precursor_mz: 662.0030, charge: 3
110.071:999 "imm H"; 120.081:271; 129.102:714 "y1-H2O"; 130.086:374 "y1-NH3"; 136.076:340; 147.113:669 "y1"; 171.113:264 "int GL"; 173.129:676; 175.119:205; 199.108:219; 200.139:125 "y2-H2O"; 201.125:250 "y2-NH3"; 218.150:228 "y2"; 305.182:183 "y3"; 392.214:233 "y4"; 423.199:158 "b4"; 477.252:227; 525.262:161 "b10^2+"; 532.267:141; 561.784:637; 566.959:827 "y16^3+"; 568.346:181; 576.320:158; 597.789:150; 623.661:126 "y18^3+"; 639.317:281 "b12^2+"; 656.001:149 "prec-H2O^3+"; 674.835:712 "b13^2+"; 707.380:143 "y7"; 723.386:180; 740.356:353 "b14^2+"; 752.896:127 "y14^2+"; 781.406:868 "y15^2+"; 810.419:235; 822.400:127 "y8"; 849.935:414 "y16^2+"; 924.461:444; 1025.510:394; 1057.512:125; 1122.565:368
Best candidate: DGLHGIQRGDIDAMISSAK
Match probability: 99%
Modifications: none | Calculated monoisotopic mass: 1982.9844 Da | Error: +1.4 ppm | Explained intensity: 63% | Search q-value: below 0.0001

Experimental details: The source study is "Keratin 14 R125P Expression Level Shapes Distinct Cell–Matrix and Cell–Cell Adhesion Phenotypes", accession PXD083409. The sample originates from Homo sapiens. Digest: trypsin. Run on Q Exactive HF.